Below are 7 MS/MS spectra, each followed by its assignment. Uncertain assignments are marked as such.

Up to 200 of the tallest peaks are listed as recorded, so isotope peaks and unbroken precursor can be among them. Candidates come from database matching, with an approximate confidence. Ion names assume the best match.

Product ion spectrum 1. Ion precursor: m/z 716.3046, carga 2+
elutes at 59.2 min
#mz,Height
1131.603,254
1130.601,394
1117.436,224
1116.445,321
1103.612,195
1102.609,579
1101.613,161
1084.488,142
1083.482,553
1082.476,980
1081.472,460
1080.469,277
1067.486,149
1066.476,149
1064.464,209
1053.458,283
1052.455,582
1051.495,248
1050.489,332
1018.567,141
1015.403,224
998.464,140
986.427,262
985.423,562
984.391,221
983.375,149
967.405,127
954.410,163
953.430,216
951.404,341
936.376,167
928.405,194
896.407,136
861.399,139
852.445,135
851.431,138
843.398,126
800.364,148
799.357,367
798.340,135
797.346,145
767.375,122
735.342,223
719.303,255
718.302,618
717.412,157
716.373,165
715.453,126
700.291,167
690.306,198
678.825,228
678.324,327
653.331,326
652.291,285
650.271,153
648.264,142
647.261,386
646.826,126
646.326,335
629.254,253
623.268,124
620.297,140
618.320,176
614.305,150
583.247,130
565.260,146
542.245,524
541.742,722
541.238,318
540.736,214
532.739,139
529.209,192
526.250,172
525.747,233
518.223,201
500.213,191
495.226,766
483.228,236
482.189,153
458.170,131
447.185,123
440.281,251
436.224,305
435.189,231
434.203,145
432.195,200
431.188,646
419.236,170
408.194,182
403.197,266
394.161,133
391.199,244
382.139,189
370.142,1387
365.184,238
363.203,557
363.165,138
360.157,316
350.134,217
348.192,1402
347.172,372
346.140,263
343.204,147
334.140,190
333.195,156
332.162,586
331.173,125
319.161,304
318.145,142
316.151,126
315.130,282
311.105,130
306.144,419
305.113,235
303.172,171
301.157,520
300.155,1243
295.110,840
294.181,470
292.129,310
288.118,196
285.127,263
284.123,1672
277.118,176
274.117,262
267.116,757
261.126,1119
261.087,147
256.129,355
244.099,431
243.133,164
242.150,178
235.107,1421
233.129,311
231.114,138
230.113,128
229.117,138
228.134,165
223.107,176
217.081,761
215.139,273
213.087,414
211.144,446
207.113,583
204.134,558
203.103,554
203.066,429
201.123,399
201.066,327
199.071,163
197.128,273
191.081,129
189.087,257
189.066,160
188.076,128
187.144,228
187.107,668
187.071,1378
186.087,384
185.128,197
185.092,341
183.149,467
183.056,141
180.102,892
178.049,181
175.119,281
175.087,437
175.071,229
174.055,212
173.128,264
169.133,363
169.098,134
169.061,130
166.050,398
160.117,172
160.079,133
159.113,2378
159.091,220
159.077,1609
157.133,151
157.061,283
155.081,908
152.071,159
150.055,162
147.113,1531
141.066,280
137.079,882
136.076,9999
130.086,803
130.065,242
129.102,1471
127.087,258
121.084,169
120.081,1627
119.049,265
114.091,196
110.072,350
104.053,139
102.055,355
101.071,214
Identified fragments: y1 +K at 147.11; y2 +W[Dioxidation] at 365.18; y4 +EA at 565.26; y5 +S at 652.29; y6 +F at 799.36; y7 +E at 928.41; y8 +G at 985.42; y9 +P at 1082.48; y9++ at 541.74; y10++ +Y at 623.27; b2 +DA at 187.07; b3 +Y at 350.13; b4 +P at 447.19; y1-H2O at 129.10; y1-NH3 at 130.09; y2-H2O at 347.17; y8-H2O at 967.41; y9-H2O at 1064.46; y9-H2O++ at 532.74; b2-H2O at 169.06; a2 at 159.08; internal-PGE at 284.12; internal-SEA at 288.12; internal-YPG at 318.15; internal-AYP at 332.16; internal-GEF at 334.14; internal-FSEA at 435.19; internal-PGEFS at 518.22; imm. E at 102.06; imm. F at 120.08; imm. Y at 136.08; imm. W at 159.09; imm. F isotope at 121.08; imm. Y isotope at 137.08; a2 isotope at 160.08; b2 isotope at 188.08; internal-PGE isotope at 285.13; y9++ isotope at 542.25; y6 isotope at 800.36; y8 isotope at 986.43; y9 isotope at 1083.48; y9 2nd isotope at 1084.49
Ranked matches: {"DAYPGEFSEAW[Dioxidation]K": 0.75, "other": 0.25}

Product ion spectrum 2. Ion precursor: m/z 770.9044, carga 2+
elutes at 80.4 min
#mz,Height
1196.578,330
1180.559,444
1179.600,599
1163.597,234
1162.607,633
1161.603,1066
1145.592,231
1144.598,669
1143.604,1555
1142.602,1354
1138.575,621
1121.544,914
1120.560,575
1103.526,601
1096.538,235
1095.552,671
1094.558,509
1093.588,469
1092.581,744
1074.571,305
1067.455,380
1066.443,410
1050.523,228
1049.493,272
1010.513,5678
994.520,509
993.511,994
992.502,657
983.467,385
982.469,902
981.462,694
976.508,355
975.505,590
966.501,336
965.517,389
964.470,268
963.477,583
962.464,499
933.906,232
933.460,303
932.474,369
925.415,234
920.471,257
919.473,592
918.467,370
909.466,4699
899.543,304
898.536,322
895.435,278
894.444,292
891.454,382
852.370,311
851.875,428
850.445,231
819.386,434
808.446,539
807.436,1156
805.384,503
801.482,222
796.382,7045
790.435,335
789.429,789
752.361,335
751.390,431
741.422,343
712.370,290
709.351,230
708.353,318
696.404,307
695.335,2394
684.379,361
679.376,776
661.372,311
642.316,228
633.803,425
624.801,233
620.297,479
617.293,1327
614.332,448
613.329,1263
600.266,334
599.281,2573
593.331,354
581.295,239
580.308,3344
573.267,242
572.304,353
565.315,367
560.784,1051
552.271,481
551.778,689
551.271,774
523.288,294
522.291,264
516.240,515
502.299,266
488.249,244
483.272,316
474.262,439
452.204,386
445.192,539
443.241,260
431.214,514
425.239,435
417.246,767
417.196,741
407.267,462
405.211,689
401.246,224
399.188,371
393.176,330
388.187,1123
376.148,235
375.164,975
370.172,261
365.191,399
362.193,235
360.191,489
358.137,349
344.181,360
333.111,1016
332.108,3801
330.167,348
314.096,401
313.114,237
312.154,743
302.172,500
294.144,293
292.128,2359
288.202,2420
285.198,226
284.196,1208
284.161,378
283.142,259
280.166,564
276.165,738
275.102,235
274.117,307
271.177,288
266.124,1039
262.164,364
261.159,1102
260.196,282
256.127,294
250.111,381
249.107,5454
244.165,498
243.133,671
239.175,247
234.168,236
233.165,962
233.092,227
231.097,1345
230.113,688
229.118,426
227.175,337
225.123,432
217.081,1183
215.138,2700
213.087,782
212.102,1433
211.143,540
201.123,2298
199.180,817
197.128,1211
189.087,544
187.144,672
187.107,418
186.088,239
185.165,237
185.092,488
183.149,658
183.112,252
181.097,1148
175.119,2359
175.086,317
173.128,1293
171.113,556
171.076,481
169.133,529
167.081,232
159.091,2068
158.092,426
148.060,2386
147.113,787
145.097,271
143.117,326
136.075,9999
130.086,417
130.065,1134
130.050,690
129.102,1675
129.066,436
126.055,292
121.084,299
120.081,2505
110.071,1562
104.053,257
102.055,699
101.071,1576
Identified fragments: y1 +E at 148.06; y2 +T at 249.11; y3 +L at 362.19; b2 +EL at 243.13; b3 +S at 330.17; b6 +LVH at 679.38; b7 +Q at 807.44; b8 +W at 993.51; b9 +V at 1092.58; y1-H2O at 130.05; y2-H2O at 231.10; y3-H2O at 344.18; y4-H2O at 431.21; y8-NH3 at 982.47; b2-H2O at 225.12; b3-H2O at 312.15; b4-H2O at 425.24; b7-H2O at 789.43; b8-H2O at 975.51; b9-H2O at 1074.57; b10-H2O at 1161.60; a1 at 102.06; a2 at 215.14; a3 at 302.17; a8 at 965.52; internal-VHQ at 365.19; internal-HQW at 452.20; internal-VHQW at 551.27; imm. Q at 101.07; imm. H at 110.07; imm. W at 159.09; y2 isotope at 250.11; internal-VHQW isotope at 552.27; b7-H2O isotope at 790.44; b7 isotope at 808.45; b8-H2O isotope at 976.51; y8-NH3 isotope at 983.47; b8 isotope at 994.52; b9 isotope at 1093.59; b10-H2O isotope at 1162.61
Ranked matches: {"ELSLVHQWVSLTE": 0.98}
Mass error: +0.6 ppm; Order not fixed by the main ion series: E1-L2, L4-H6

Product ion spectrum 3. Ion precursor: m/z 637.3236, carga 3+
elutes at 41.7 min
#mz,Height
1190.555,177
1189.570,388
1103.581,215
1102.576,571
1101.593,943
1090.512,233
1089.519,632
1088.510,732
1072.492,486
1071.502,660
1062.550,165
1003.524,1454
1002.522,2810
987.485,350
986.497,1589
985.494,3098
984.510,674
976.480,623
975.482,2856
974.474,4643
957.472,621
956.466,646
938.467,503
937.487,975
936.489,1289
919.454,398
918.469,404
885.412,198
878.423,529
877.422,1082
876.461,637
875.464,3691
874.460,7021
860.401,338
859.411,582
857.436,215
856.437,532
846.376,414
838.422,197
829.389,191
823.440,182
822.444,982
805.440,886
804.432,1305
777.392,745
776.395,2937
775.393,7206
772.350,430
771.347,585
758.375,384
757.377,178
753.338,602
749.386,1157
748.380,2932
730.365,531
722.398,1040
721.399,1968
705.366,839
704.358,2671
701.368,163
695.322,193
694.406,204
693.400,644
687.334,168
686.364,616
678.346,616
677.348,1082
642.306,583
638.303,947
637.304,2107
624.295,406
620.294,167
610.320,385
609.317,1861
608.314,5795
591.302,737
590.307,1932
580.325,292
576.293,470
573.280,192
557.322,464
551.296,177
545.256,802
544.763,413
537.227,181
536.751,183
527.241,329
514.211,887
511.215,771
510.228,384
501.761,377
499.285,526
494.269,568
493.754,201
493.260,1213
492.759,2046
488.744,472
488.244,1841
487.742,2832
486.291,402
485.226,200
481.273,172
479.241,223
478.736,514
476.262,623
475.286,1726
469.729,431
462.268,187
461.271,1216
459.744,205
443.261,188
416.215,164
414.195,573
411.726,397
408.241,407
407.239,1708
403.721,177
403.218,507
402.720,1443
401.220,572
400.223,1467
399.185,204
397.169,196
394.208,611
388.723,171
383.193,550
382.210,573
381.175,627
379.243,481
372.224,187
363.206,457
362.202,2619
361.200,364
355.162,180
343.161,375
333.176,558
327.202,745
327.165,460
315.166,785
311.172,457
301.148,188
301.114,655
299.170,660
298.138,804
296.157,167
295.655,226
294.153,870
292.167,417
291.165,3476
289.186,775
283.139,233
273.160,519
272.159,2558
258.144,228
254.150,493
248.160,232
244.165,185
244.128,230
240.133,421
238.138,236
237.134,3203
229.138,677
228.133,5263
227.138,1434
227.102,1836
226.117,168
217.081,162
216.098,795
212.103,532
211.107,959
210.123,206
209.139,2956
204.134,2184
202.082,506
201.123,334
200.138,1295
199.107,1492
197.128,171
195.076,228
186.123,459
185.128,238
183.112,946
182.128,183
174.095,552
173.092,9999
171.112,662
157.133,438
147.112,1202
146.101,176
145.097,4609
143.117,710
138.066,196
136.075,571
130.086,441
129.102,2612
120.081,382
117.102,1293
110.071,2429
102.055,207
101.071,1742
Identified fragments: y1 +K at 147.11; y2 +G at 204.13; y3 +E at 333.18; y4 +K at 461.27; y5 +D at 576.29; y6 +T at 677.35; y7 +A at 748.38; y8 +E at 877.42; y9 +P at 974.47; y9++ at 487.74; y10 +N at 1088.51; y10++ at 544.76; y11 +T at 1189.57; b2 +HV at 237.13; b3 +G at 294.15; b4 +I at 407.24; b5 +S at 494.27; b6 +N at 608.31; b7 +L at 721.40; b7++ at 361.20; b8 +T at 822.44; b8++ at 411.73; b9 +N at 936.49; y1-H2O at 129.10; y1-NH3 at 130.09; y2-H2O at 186.12; y3-H2O at 315.17; y4-H2O at 443.26; y7-H2O at 730.37; y8-H2O at 859.41; y8-NH3 at 860.40; y9-H2O at 956.47; y9-H2O++ at 478.74; y10-NH3 at 1071.50; b5-H2O at 476.26; b6-H2O at 590.31; b6-H2O++ at 295.66; b8-H2O at 804.43; b8-H2O++ at 402.72; b9-H2O at 918.47; b9-NH3 at 919.45; b9-H2O++ at 459.74; b11-NH3++ at 573.28; a2 at 209.14; a4 at 379.24; a7 at 693.40; internal-GIS-H2O at 240.13; internal-GIS at 258.14; internal-PEA at 298.14; internal-PEAT at 399.19; internal-SNLT at 416.22; internal-PEATD at 514.21; internal-PEATDK at 642.31; imm. E at 102.06; imm. H at 110.07; b2 isotope at 238.14; b6-H2O++ isotope at 296.16; b8-H2O++ isotope at 403.22; b8-H2O++ 2nd isotope at 403.72; b4 isotope at 408.24; y9-H2O++ isotope at 479.24; y9++ isotope at 488.24; y9++ 2nd isotope at 488.74; b6 isotope at 609.32; b6 2nd isotope at 610.32; y6 isotope at 678.35; a7 isotope at 694.41; b7 isotope at 722.40; y7 isotope at 749.39; b8-H2O isotope at 805.44; b8 isotope at 823.44; y8 isotope at 878.42; b9 isotope at 937.49; y9-H2O isotope at 957.47; y9 isotope at 975.48; y9 2nd isotope at 976.48; y10 isotope at 1089.52; y10 2nd isotope at 1090.51
Ranked matches: {"HVGISNLTNPEATDKEGK": 0.99}
Mass error: -2.7 ppm; Order not fixed by the main ion series: H1-V2

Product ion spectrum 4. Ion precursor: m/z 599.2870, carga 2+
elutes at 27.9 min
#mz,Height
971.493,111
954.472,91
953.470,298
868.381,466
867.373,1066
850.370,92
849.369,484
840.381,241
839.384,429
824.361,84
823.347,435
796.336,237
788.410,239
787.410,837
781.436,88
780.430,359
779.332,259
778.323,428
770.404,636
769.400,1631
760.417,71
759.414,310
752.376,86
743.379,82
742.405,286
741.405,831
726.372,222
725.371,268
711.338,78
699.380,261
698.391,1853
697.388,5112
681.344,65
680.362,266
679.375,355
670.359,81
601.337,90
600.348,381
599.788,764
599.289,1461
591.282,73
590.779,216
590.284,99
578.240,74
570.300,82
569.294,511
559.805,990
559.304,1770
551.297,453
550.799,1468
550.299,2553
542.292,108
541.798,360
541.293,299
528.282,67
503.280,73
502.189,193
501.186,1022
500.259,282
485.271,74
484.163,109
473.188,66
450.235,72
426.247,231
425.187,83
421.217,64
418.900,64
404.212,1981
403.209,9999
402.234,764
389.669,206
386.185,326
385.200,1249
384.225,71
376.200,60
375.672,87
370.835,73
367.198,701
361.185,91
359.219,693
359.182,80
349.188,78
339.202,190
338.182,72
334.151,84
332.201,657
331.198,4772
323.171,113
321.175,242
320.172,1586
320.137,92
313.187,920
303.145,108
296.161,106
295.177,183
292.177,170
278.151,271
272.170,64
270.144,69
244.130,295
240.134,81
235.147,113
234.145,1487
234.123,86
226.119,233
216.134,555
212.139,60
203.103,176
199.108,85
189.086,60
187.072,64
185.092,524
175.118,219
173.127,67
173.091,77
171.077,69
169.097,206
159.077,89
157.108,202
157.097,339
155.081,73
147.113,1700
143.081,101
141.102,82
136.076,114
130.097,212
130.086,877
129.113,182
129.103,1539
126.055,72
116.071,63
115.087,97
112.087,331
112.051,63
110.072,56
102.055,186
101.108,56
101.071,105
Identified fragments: y1 +K at 147.11; y2 +S at 234.15; y3 +P at 331.20; y4 +A at 402.23; y5 +T at 503.28; y7 +PP at 697.39; b2 +RY at 320.17; b3 +T[Phospho] at 501.19; b6 +PPT at 796.34; b7 +A at 867.37; y1-H2O at 129.10; y1-NH3 at 130.09; y2-H2O at 216.13; y3-H2O at 313.19; y4-H2O at 384.23; y5-H2O at 485.27; y7-H2O at 679.38; y7-NH3 at 680.36; y8-H3PO4 at 780.43; b2-NH3 at 303.15; b3-H3PO4 at 403.21; b3-NH3 at 484.16; b4-H3PO4 at 500.26; b6-H2O at 778.32; b6-H2O++ at 389.67; b7-H3PO4 at 769.40; b7-H2O at 849.37; b7-H3PO4++ at 385.20; b7-H2O++ at 425.19; a1 at 129.11; a2 at 292.18; a3 at 473.19; a7 at 839.38; prec-H3PO4++ at 550.30; prec-H2O++ at 590.28; prec-NH3++ at 590.78; prec++ at 599.29; internal-AP-CO at 141.10; internal-TA-H2O at 155.08; internal-PS-CO at 157.10; internal-AP at 169.10; internal-TA at 173.09; internal-PS at 185.09; internal-PT at 199.11; internal-PTA at 270.14; internal-PPT-H2O at 278.15; internal-PPT at 296.16; internal-PPTA at 367.20; imm. K at 101.11; imm. R-NH3 at 112.09; imm. Y at 136.08; y2 isotope at 235.15; b2 isotope at 321.18; y3 isotope at 332.20; b3-H3PO4 isotope at 404.21; b3 isotope at 502.19; prec-H3PO4++ isotope at 550.80; prec-H3PO4++ 2nd isotope at 551.30; prec-NH3++ isotope at 591.28; prec++ isotope at 599.79; y7 isotope at 698.39; b7-H3PO4 isotope at 770.40; b6-H2O isotope at 779.33; y8-H3PO4 isotope at 781.44; a7 isotope at 840.38; b7-H2O isotope at 850.37; b7 isotope at 868.38
Ranked matches: {"RYT[Phospho]PPTAPSK": 0.99}
Mass error: +0.3 ppm; Order not fixed by the main ion series: R1-Y2

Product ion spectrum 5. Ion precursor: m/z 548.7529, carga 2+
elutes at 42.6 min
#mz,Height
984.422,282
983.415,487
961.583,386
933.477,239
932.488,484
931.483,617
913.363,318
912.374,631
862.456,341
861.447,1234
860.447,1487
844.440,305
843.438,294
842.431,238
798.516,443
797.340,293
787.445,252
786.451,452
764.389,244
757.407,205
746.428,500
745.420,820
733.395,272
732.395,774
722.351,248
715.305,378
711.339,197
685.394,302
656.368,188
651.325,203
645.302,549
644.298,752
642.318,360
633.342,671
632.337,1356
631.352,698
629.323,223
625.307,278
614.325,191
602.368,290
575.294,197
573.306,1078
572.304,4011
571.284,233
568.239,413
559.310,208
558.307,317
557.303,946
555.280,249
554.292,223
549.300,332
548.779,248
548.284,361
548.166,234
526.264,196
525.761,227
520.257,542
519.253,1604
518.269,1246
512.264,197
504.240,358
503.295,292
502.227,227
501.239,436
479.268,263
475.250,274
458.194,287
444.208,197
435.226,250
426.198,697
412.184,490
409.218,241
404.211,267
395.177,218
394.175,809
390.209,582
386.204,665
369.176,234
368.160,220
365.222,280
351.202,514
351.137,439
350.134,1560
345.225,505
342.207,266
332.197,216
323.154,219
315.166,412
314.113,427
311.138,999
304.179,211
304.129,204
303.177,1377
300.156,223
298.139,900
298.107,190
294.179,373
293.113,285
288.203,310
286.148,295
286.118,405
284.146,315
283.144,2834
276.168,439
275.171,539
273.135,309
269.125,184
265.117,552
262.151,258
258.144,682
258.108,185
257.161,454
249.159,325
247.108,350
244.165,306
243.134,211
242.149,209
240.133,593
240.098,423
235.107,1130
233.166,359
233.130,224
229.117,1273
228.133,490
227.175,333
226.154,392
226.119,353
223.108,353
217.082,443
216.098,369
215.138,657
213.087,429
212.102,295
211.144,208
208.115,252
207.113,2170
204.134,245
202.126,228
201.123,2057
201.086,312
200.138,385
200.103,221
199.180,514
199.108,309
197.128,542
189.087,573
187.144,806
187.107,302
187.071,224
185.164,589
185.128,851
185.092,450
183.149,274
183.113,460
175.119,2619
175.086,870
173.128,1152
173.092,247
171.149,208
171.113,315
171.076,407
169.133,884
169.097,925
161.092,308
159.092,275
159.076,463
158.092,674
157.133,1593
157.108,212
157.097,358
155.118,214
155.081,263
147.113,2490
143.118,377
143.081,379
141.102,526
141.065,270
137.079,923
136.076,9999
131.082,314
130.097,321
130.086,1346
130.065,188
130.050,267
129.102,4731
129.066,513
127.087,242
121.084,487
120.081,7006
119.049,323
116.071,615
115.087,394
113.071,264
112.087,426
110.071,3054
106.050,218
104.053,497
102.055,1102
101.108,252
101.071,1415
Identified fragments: y1 +K at 147.11; y2 +F at 294.18; y3 +A at 365.22; y5 +ME at 625.31; y7 +GD at 797.34; y8 +N[Deamidated] at 912.37; y9 +A at 983.42; b2 +IA at 185.13; b3 +N[Deamidated] at 300.16; y1-H2O at 129.10; y1-NH3 at 130.09; y2-H2O at 276.17; a2 at 157.13; imm. K at 101.11; imm. E at 102.06; imm. M at 104.05; imm. F at 120.08; imm. F isotope at 121.08; y9 isotope at 984.42
Ranked matches: {"IAN[Deamidated]GDMEAFK": 0.45, "other": 0.55}

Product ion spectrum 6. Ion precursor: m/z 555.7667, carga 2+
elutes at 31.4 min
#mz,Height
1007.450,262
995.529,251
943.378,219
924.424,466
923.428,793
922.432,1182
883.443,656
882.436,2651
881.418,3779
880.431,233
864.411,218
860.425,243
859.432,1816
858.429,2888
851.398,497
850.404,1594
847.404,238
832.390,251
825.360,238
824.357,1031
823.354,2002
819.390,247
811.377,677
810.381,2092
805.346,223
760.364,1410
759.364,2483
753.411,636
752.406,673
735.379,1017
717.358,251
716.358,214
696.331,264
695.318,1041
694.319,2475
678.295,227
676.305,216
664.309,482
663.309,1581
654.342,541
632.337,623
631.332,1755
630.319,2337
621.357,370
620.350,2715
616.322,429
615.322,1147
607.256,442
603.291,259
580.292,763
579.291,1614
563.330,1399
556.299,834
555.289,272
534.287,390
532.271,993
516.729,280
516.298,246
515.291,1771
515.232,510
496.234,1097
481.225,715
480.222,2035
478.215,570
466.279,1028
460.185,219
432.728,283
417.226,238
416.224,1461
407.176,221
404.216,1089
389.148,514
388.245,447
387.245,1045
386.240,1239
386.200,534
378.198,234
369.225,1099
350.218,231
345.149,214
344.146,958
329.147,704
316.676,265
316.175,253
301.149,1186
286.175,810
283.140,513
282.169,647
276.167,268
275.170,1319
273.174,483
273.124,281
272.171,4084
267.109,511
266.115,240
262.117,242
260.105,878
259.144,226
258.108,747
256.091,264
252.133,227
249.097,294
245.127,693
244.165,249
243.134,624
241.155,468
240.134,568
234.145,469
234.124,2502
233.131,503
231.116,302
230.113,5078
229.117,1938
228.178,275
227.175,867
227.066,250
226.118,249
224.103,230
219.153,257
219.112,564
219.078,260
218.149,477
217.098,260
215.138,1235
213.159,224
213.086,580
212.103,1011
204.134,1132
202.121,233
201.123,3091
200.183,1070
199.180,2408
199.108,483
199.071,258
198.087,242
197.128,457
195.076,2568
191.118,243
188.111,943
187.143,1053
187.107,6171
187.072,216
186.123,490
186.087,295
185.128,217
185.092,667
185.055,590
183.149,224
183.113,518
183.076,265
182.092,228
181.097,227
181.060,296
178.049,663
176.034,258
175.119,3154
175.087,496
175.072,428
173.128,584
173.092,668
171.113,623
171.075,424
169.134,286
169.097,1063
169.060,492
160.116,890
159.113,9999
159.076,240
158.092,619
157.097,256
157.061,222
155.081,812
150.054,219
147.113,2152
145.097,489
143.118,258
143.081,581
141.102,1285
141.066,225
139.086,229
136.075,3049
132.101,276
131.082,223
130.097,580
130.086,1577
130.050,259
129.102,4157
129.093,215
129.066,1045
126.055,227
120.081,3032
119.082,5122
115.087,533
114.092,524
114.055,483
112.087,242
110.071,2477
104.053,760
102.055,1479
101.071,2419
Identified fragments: y1 +R at 175.12; y2 +T at 276.17; y4 +GM[Oxidation] at 480.22; y5 +V at 579.29; y6 +D at 694.32; y7 +E at 823.35; y8 +V at 922.43; b2 +SV at 187.11; b3 +V at 286.18; y1-NH3 at 158.09; y2-NH3 at 259.14; y4-CH4SO at 416.22; y5-CH4SO at 515.29; y6-CH4SO at 630.32; y6-H2O at 676.31; y7-CH4SO at 759.36; y7-H2O at 805.35; y8-CH4SO at 858.43; b2-H2O at 169.10; a2 at 159.11; internal-VED at 344.15; imm. E at 102.06; imm. M at 104.05; imm. R-NH3 at 112.09; a2 isotope at 160.12; b2 isotope at 188.11; internal-VED isotope at 345.15; y4-CH4SO isotope at 417.23; y4 isotope at 481.23; y5-CH4SO isotope at 516.30; y5 isotope at 580.29; y6 isotope at 695.32; y7-CH4SO isotope at 760.36; y7 isotope at 824.36; y7 2nd isotope at 825.36; y8-CH4SO isotope at 859.43; y8 isotope at 923.43; y8 2nd isotope at 924.42
Ranked matches: {"SVVEDVGM[Oxidation]TR at M+2": 0.90}
Order not fixed by the main ion series: S1-V2, G7-M8

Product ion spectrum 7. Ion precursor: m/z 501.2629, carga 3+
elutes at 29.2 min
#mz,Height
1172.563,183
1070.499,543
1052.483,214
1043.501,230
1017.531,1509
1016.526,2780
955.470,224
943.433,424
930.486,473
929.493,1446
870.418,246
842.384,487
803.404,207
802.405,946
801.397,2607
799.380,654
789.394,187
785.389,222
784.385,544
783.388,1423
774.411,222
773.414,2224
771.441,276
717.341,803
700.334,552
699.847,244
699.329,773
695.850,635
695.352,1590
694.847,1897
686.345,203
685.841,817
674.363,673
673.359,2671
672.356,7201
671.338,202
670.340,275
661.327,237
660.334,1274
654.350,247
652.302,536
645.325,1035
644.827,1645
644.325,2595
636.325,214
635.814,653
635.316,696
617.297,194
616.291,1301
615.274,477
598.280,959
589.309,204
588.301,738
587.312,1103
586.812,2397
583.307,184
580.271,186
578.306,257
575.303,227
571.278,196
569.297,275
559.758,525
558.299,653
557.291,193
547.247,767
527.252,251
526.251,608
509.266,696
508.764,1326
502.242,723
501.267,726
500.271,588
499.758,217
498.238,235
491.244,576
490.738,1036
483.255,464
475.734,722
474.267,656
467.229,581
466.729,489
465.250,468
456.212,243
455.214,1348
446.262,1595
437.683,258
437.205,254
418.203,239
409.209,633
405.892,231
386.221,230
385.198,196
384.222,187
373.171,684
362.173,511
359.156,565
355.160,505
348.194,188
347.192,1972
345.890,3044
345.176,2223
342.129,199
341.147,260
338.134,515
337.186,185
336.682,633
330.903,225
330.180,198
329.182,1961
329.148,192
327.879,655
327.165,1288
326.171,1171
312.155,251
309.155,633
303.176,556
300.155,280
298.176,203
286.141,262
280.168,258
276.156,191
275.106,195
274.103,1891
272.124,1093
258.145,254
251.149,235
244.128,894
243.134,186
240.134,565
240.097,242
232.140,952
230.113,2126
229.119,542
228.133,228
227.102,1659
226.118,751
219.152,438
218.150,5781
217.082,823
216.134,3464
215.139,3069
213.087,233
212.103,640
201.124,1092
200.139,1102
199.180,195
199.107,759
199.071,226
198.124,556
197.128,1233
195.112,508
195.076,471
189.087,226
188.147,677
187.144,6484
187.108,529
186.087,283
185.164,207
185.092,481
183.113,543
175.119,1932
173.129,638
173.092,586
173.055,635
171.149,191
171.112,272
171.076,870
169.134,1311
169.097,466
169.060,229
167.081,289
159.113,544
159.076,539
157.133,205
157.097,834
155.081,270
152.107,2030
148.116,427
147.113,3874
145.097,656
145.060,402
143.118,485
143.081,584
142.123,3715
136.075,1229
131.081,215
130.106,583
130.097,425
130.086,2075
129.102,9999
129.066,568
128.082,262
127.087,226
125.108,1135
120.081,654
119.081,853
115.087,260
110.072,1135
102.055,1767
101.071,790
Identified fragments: y1 +K at 147.11; y2 +A at 218.15; y3 +E at 347.19; y4 +V at 446.26; y5 +E at 575.30; y6 +P at 672.36; y6++ at 336.68; y7 +E at 801.40; y8 +K at 929.49; y8++ at 465.25; y9 +S at 1016.53; y9++ at 508.76; y10++ +V at 558.30; y11++ +G at 586.81; y12++ +N[Deamidated] at 644.33; y13++ +T at 694.85; b2 +LT at 215.14; y1-H2O at 129.10; y1-NH3 at 130.09; y2-H2O at 200.14; y2-NH3 at 201.12; y3-H2O at 329.18; y5-H2O at 557.29; y6-H2O at 654.35; y7-H2O at 783.39; y12-H2O++ at 635.32; y13-H2O++ at 685.84; b2-H2O at 197.13; b3-H2O at 312.16; b11-H2O++ at 569.30; a2 at 187.14; internal-GVS-H2O at 226.12; internal-GVS at 244.13; internal-N[Deamidated]GV at 272.12; internal-TN[Deamidated]G at 274.10; internal-VEA at 300.16; internal-PEV at 326.17; internal-SKE-H2O at 327.17; internal-SKE at 345.18; internal-N[Deamidated]GVS at 359.16; internal-TN[Deamidated]GV at 373.17; internal-EPEV at 455.21; internal-PEVEA at 526.25; imm. E at 102.06; y1-H2O isotope at 130.11; y1 isotope at 148.12; a2 isotope at 188.15; y2 isotope at 219.15; internal-TN[Deamidated]G isotope at 275.11; y6++ isotope at 337.19; y3 isotope at 348.19; y9++ isotope at 509.27; internal-PEVEA isotope at 527.25; y11++ isotope at 587.31; y12-H2O++ isotope at 635.81; y12++ isotope at 644.83; y12++ 2nd isotope at 645.33; y6 isotope at 673.36; y6 2nd isotope at 674.36; y13-H2O++ isotope at 686.35; y13++ isotope at 695.35; y13++ 2nd isotope at 695.85; y7-H2O isotope at 784.39; y7-H2O 2nd isotope at 785.39; y7 isotope at 802.41; y7 2nd isotope at 803.40; y9 isotope at 1017.53
Ranked matches: {"LTN[Deamidated]GVSKEPEVEAK": 0.99}
Mass error: -0.2 ppm; Order not fixed by the main ion series: none

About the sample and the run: The sample was sourced from Drosophila melanogaster. Cleaved with trypsin. The spectra come from Q Exactive, and fragmentation was by HCD.